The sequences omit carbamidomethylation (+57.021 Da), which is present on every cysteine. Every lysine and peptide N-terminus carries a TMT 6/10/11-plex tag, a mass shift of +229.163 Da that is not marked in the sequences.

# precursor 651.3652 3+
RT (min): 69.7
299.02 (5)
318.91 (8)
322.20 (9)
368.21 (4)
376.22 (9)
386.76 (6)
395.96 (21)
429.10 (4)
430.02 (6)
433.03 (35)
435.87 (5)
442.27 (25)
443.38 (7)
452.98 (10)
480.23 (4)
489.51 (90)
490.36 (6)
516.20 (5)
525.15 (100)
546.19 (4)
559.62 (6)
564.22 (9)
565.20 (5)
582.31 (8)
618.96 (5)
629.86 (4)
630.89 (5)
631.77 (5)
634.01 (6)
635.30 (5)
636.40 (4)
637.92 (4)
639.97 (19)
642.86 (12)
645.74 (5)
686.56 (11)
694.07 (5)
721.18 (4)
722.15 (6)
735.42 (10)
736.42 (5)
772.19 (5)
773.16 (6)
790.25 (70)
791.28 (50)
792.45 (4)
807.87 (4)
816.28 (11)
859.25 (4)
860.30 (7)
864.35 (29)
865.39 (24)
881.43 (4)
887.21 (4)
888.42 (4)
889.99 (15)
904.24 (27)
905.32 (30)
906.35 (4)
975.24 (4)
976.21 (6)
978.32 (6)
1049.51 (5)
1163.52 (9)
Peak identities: b8^2+ (525.15), b7^2+ (489.51), y6 (790.25), b6^2+ or y3-NH3 (433.03), b6 (864.35), y7 (904.24), b2 (442.27), y6^2+ (395.96), b13^2+ (816.28), b5 (735.42), y7^2+ (452.98), y4 (564.22), y2 (322.20), b9^2+ (582.31), b2 M+1 (443.38), b5 M+1 (736.42), y4-H2O (546.19)
Candidate: LVPPVELANPENQFR [99%]
Modifications: only the fixed ones
Molecular formula: C86[13C]4H143N22[15N]O25
Monoisotopic mass: 1951.0730 Da
Error: +0.4 ppm
Matched intensity: 56%
Bond coverage: 8 of 14
Protein match: Guanine nucleotide-binding protein G(s) subunit alpha isoforms short (GNAS, P63092)
Taxon: Homo sapiens
Precursor neutral mass: 1951.074 Da
Stretches of unproven order: L1-V2, P3-V5, P10-E11, N12-Q13, F14-R15

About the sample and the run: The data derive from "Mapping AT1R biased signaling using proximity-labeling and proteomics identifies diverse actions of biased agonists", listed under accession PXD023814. Species: Homo sapiens. Conditions of this sample: material: cells (streptavidin-enriched proximity-labeled proteins); genotype: doxycycline-inducible AT1R-APEX overexpression; extract: biotin-streptavidin enrichment; method: TMT multiplexed labeling, Orbitrap. Proteolysis was carried out with trypsin. The spectra were recorded with CID fragmentation. MS2 resolution: low (0.5 m/z tolerance).